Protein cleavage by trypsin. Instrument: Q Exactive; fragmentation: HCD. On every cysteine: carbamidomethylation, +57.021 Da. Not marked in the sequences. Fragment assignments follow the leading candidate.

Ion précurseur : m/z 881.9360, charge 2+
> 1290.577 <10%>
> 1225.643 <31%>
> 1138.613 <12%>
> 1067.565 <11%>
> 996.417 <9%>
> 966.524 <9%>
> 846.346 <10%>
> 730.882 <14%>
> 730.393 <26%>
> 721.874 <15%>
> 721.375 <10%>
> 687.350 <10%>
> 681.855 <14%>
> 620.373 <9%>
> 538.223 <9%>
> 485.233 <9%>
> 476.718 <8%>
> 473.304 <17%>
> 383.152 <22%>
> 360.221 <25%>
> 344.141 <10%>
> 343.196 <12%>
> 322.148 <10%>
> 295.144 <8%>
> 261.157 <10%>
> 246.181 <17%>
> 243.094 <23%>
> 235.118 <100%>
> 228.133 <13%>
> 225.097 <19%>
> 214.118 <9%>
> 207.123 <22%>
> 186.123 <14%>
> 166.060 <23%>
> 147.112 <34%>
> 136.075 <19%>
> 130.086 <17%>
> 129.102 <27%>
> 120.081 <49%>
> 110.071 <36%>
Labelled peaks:
- 147.112: y1 +K
- 246.181: y2 +V
- 360.221: y3 +N
- 473.304: y4 +I
- 620.373: y5 +F
- 966.524: y8 +AQF
- 1067.565: y9 +T
- 1138.613: y10 +A
- 1225.643: y11 +S
- 681.855: y12++ +H
- 730.393: y13++ +P
- 538.223: b5
- 996.417: b10
- 1290.577: b12 +FF
- 129.102: y1-H2O
- 130.086: y1-NH3
- 343.196: y3-NH3
- 721.375: y13-H2O++
- 721.874: y13-NH3++
- 383.152: b4-H2O
- 186.123: int(NV-CO)
- 207.123: int(PH-CO)
- 214.118: int(NV)
- 225.097: int(HS)
- 228.133: int(IN)
- 235.118: int(PH)
- 261.157: int(FI)
- 295.144: int(FF)
- 322.148: int(PHS)
- 110.071: immonium H
- 120.081: immonium F
Peptide matches:
- TSDPHSATAQFFINVK	99%
Modifications: none
Formula: C79H119N21O25
Precursor error: -6.3 ppm
Matched intensity: 83%
Backbone bonds with an ion: 12 of 15
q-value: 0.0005
Precursor neutral mass: 1761.857 Da
Order taken from the database: T1-D3, A9-Q10